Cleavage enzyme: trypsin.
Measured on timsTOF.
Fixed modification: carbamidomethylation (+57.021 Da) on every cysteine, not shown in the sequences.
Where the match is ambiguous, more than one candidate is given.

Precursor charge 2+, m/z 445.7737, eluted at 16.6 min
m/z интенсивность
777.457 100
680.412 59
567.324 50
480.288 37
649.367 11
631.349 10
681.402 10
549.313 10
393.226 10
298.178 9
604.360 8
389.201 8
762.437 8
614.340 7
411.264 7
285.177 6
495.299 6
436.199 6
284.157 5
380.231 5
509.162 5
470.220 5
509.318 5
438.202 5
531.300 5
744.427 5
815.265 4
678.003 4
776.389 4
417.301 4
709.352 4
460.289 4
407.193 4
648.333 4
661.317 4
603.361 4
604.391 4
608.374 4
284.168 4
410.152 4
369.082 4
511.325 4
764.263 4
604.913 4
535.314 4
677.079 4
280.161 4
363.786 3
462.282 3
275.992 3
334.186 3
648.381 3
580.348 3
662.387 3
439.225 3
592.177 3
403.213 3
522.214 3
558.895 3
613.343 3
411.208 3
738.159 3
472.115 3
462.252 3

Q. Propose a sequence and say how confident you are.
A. IPLSPVHK (confidence 99%)

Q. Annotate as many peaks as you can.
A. 284.157 -> internal-SPV; 284.168 -> y(2); 334.186 -> internal-PVH; 380.231 -> y(7)-H2O²⁺; 411.264 -> b(4); 462.282 -> y(4)-H2O; 480.288 -> y(4); 549.313 -> y(5)-H2O; 567.324 -> y(5); 631.349 -> internal-PLSPVH; 662.387 -> y(6)-H2O; 680.412 -> y(6); 744.427 -> b(7); 777.457 -> y(7)

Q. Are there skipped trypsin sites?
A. No, none.

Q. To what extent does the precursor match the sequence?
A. The computed m/z is 445.7765; the error is therefore -6.4 ppm.